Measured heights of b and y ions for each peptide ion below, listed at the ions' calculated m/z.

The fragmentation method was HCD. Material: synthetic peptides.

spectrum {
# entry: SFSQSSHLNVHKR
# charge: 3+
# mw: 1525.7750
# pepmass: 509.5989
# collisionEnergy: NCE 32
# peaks
175.12 -> I=0.077 = y(1)
220.64 -> I=0.007 = y(3)++
235.11 -> I=0.139 = b(2)
303.21 -> I=0.034 = y(2)
322.14 -> I=0.016 = b(3)
327.20 -> I=0.004 = y(5)++
383.74 -> I=0.023 = y(6)++
440.27 -> I=0.068 = y(3)
452.27 -> I=0.097 = y(7)++
495.78 -> I=0.080 = y(8)++
539.30 -> I=0.232 = y(9)++
603.33 -> I=0.081 = y(10)++
646.84 -> I=1.000 = y(11)++
653.38 -> I=0.120 = y(5)
720.38 -> I=0.044 = y(12)++
766.47 -> I=0.113 = y(6)
903.53 -> I=0.043 = y(7)
990.56 -> I=0.029 = y(8)
1077.59 -> I=0.066 = y(9)
}

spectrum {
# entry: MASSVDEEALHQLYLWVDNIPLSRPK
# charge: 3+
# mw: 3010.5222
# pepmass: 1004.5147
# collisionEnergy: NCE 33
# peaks
203.08 -> I=0.127 = b(2)
290.12 -> I=0.065 = b(3)
349.22 -> I=0.080 = y(6)++
377.15 -> I=0.030 = b(4)
400.27 -> I=0.081 = y(3)
405.76 -> I=0.013 = y(7)++
476.22 -> I=0.012 = b(5)
487.30 -> I=0.082 = y(4)
591.24 -> I=0.013 = b(6)
600.38 -> I=0.036 = y(5)
649.79 -> I=0.073 = b(12)++
697.44 -> I=1.000 = y(6)
706.33 -> I=0.039 = b(13)++
787.86 -> I=0.042 = b(14)++
810.52 -> I=0.060 = y(7)
844.40 -> I=0.016 = b(15)++
924.56 -> I=0.151 = y(8)
937.44 -> I=0.033 = b(16)++
990.05 -> I=0.034 = y(16)++
1039.59 -> I=0.254 = y(9)
1046.59 -> I=0.021 = y(17)++
1138.66 -> I=0.189 = y(10)
1170.51 -> I=0.018 = b(11)
1268.66 -> I=0.037 = y(21)++
1298.57 -> I=0.029 = b(12)
1324.74 -> I=0.142 = y(11)
1411.65 -> I=0.051 = b(13)
1437.82 -> I=0.050 = y(12)
1574.72 -> I=0.048 = b(14)
1600.88 -> I=0.054 = y(13)
1687.80 -> I=0.039 = b(15)
}

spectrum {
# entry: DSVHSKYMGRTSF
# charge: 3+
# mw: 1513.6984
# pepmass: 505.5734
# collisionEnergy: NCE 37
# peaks
166.09 -> I=1.000 = y(1)
203.07 -> I=0.214 = b(2)
439.19 -> I=0.158 = b(4)
526.23 -> I=0.092 = b(5)
567.29 -> I=0.892 = y(5)
607.29 -> I=0.334 = y(10)++
654.32 -> I=0.116 = b(6)
698.33 -> I=0.731 = y(6)
861.39 -> I=0.528 = y(7)
989.49 -> I=0.186 = y(8)
1076.52 -> I=0.311 = y(9)
}

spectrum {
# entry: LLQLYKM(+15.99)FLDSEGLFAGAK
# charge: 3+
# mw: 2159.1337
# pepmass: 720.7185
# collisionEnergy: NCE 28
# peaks
147.11 -> I=0.047 = y(1)
218.15 -> I=0.035 = y(2)
227.18 -> I=0.309 = b(2)
275.17 -> I=0.126 = y(3)
346.21 -> I=0.125 = y(4)
355.23 -> I=0.387 = b(3)
440.23 -> I=0.027 = y(9)++
453.76 -> I=0.103 = b(7)++
468.32 -> I=0.126 = b(4)
493.28 -> I=0.215 = y(5)
527.29 -> I=0.103 = b(8)++
606.36 -> I=0.115 = y(6)
631.38 -> I=0.078 = b(5)
641.35 -> I=0.061 = b(10)++
663.38 -> I=0.734 = y(7)
684.87 -> I=0.059 = b(11)++
749.39 -> I=0.033 = b(12)++
759.48 -> I=0.049 = b(6)
765.39 -> I=0.143 = y(14)++
777.90 -> I=0.033 = b(13)++
792.43 -> I=0.246 = y(8)
846.92 -> I=0.240 = y(15)++
879.46 -> I=0.479 = y(9)
903.46 -> I=0.321 = y(16)++
906.51 -> I=0.156 = b(7)
967.49 -> I=0.355 = y(17)++
994.48 -> I=1.000 = y(10)
1024.03 -> I=0.079 = y(18)++
1053.58 -> I=0.259 = b(8)
1107.57 -> I=0.145 = y(11)
1166.66 -> I=0.038 = b(9)
1254.64 -> I=0.060 = y(12)
1281.69 -> I=0.033 = b(10)
1401.67 -> I=0.056 = y(13)
}

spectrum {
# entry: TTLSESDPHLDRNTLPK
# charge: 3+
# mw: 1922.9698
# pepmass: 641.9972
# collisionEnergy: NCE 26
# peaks
147.11 -> I=0.010 = y(1)
203.10 -> I=0.274 = b(2)
244.17 -> I=0.153 = y(2)
316.19 -> I=0.016 = b(3)
403.22 -> I=0.024 = b(4)
595.84 -> I=0.613 = y(10)++
653.35 -> I=0.047 = y(11)++
696.87 -> I=0.182 = y(12)++
728.44 -> I=0.009 = y(6)
734.32 -> I=0.009 = b(7)
761.39 -> I=0.194 = y(13)++
804.90 -> I=1.000 = y(14)++
861.44 -> I=0.919 = y(15)++
911.97 -> I=0.049 = y(16)++
956.55 -> I=0.009 = y(8)
1190.66 -> I=0.019 = y(10)
}

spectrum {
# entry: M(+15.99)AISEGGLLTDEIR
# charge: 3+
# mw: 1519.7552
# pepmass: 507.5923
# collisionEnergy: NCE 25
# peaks
175.12 -> I=0.153 = y(1)
219.08 -> I=0.921 = b(2)
288.20 -> I=0.313 = y(2)
317.16 -> I=0.063 = y(5)++
332.16 -> I=1.000 = b(3)
373.71 -> I=0.092 = y(6)++
417.25 -> I=0.209 = y(3)
419.20 -> I=0.047 = b(4)
532.27 -> I=0.302 = y(4)
548.24 -> I=0.069 = b(5)
595.31 -> I=0.054 = y(11)++
605.26 -> I=0.070 = b(6)
633.32 -> I=0.907 = y(5)
662.28 -> I=0.688 = b(7)
746.40 -> I=0.464 = y(6)
775.37 -> I=0.314 = b(8)
}

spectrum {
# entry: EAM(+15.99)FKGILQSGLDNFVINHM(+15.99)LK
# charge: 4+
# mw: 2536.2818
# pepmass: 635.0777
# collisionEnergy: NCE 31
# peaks
147.11 -> I=0.370 = y(1)
201.09 -> I=0.152 = b(2)
329.67 -> I=0.065 = y(5)++
348.12 -> I=0.080 = b(3)
386.21 -> I=0.122 = y(6)++
407.23 -> I=0.129 = y(3)
435.75 -> I=0.091 = y(7)++
544.29 -> I=0.125 = y(4)
566.30 -> I=0.278 = y(9)++
582.31 -> I=0.080 = y(15)+++
623.82 -> I=0.318 = y(10)++
658.33 -> I=0.384 = y(5)
680.36 -> I=0.098 = y(11)++
681.71 -> I=0.107 = y(18)+++
708.87 -> I=0.492 = y(12)++
752.38 -> I=1.000 = y(13)++
771.42 -> I=0.543 = y(6)
793.39 -> I=0.239 = b(7)
816.41 -> I=0.234 = y(14)++
870.49 -> I=0.354 = y(7)
906.48 -> I=0.160 = b(8)
1017.55 -> I=0.131 = y(8)
}

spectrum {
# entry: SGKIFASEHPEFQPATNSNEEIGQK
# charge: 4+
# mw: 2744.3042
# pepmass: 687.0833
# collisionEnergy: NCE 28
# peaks
147.11 -> I=0.063 = y(1)
273.16 -> I=0.066 = b(3)
332.19 -> I=0.180 = y(3)
386.24 -> I=0.107 = b(4)
409.21 -> I=0.012 = y(7)++
444.22 -> I=0.020 = b(12)+++
445.28 -> I=0.090 = y(4)
452.72 -> I=0.018 = y(8)++
479.24 -> I=0.048 = b(9)++
486.91 -> I=0.113 = b(13)+++
509.74 -> I=0.024 = y(9)++
519.26 -> I=0.029 = b(14)+++
533.31 -> I=0.027 = b(5)
560.27 -> I=0.043 = y(10)++
574.32 -> I=0.116 = y(5)
576.62 -> I=0.097 = b(16)+++
592.29 -> I=0.067 = b(11)++
604.35 -> I=0.033 = b(6)
643.64 -> I=0.060 = b(18)+++
644.31 -> I=0.097 = y(12)++
665.82 -> I=0.245 = b(12)++
681.66 -> I=0.038 = b(19)+++
703.36 -> I=0.131 = y(6)
724.67 -> I=0.032 = b(20)+++
729.85 -> I=1.000 = b(13)++
778.38 -> I=0.028 = b(14)++
813.90 -> I=0.153 = b(15)++
817.41 -> I=0.151 = y(7)
820.42 -> I=0.031 = b(8)
864.42 -> I=0.059 = b(16)++
904.44 -> I=0.182 = y(8)
921.44 -> I=0.020 = b(17)++
957.48 -> I=0.056 = b(9)
964.96 -> I=0.025 = b(18)++
1018.48 -> I=0.141 = y(9)
1119.53 -> I=0.161 = y(10)
1458.70 -> I=0.028 = b(13)
}

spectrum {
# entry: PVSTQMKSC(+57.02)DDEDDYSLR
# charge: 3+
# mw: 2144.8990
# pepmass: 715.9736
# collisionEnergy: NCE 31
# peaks
175.12 -> I=0.203 = y(1)
197.13 -> I=0.432 = b(2)
284.16 -> I=0.134 = b(3)
375.24 -> I=0.054 = y(3)
513.27 -> I=0.043 = b(5)
538.30 -> I=0.332 = y(4)
567.75 -> I=0.046 = b(10)++
644.31 -> I=0.041 = b(6)
653.33 -> I=0.257 = y(5)
751.81 -> I=0.145 = y(12)++
768.35 -> I=0.201 = y(6)
817.33 -> I=0.118 = y(13)++
897.39 -> I=0.214 = y(7)
931.88 -> I=0.146 = y(15)++
975.40 -> I=1.000 = y(16)++
1012.42 -> I=0.337 = y(8)
1024.93 -> I=0.278 = y(17)++
1127.45 -> I=0.178 = y(9)
1287.48 -> I=0.172 = y(10)
1374.51 -> I=0.390 = y(11)
}

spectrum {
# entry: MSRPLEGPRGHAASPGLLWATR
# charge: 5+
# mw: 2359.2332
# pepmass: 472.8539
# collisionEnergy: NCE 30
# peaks
174.11 -> I=0.009 = y(3)++
175.12 -> I=0.157 = y(1)
267.15 -> I=0.126 = y(4)++
276.17 -> I=0.139 = y(2)
323.69 -> I=0.033 = y(5)++
347.20 -> I=0.716 = y(3)
375.18 -> I=0.029 = b(3)
406.88 -> I=0.040 = b(11)+++
430.56 -> I=0.060 = b(12)+++
446.24 -> I=0.009 = y(13)+++
454.23 -> I=0.091 = b(13)+++
457.27 -> I=0.014 = y(8)++
483.25 -> I=0.294 = b(14)+++
512.77 -> I=0.010 = b(9)++
515.60 -> I=0.048 = b(15)+++
533.28 -> I=1.000 = y(4)
534.60 -> I=0.642 = b(16)+++
572.30 -> I=0.039 = b(17)+++
609.81 -> I=0.096 = b(11)++
609.99 -> I=0.018 = b(18)+++
645.33 -> I=0.057 = b(12)++
646.37 -> I=0.101 = y(5)
680.85 -> I=0.224 = b(13)++
714.36 -> I=0.041 = b(6)
724.36 -> I=0.487 = b(14)++
801.40 -> I=0.687 = b(16)++
857.94 -> I=0.180 = b(17)++
914.49 -> I=0.014 = b(18)++
}

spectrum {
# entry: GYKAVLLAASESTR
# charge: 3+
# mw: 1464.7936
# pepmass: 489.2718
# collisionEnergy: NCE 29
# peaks
175.12 -> I=0.061 = y(1)
221.09 -> I=0.015 = b(2)
276.17 -> I=0.036 = y(2)
290.14 -> I=0.078 = y(5)++
316.69 -> I=0.030 = b(6)++
325.66 -> I=0.064 = y(6)++
349.19 -> I=0.021 = b(3)
361.18 -> I=0.022 = y(7)++
363.20 -> I=0.340 = y(3)
373.23 -> I=0.082 = b(7)++
408.75 -> I=0.088 = b(8)++
417.72 -> I=0.013 = y(8)++
420.22 -> I=0.054 = b(4)
444.27 -> I=0.021 = b(9)++
492.24 -> I=0.331 = y(4)
519.29 -> I=0.163 = b(5)
579.27 -> I=1.000 = y(5)
623.36 -> I=0.012 = y(12)++
632.38 -> I=0.674 = b(6)
650.31 -> I=0.761 = y(6)
721.35 -> I=0.577 = y(7)
745.46 -> I=0.412 = b(7)
816.50 -> I=0.236 = b(8)
834.43 -> I=0.056 = y(8)
887.53 -> I=0.039 = b(9)
}

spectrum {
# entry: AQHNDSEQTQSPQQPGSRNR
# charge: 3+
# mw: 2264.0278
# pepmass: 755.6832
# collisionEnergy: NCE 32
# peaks
175.12 -> I=0.032 = y(1)
200.10 -> I=0.185 = b(2)
289.16 -> I=0.009 = y(2)
337.16 -> I=0.273 = b(3)
343.69 -> I=0.118 = y(6)++
407.72 -> I=0.027 = y(7)++
451.20 -> I=0.082 = b(4)
455.69 -> I=0.005 = b(8)++
520.27 -> I=0.126 = y(9)++
563.79 -> I=0.094 = y(10)++
566.23 -> I=0.066 = b(5)
627.82 -> I=0.051 = y(11)++
653.26 -> I=0.021 = b(6)
678.34 -> I=0.115 = y(12)++
686.37 -> I=0.042 = y(6)
742.37 -> I=0.150 = y(13)++
782.31 -> I=0.032 = b(7)
790.34 -> I=0.008 = b(14)++
806.89 -> I=0.084 = y(14)++
850.41 -> I=0.431 = y(15)++
907.92 -> I=0.372 = y(16)++
910.36 -> I=0.019 = b(8)
964.94 -> I=1.000 = y(17)++
1011.41 -> I=0.008 = b(9)
1033.47 -> I=0.753 = y(18)++
1139.47 -> I=0.008 = b(10)
1226.50 -> I=0.019 = b(11)
}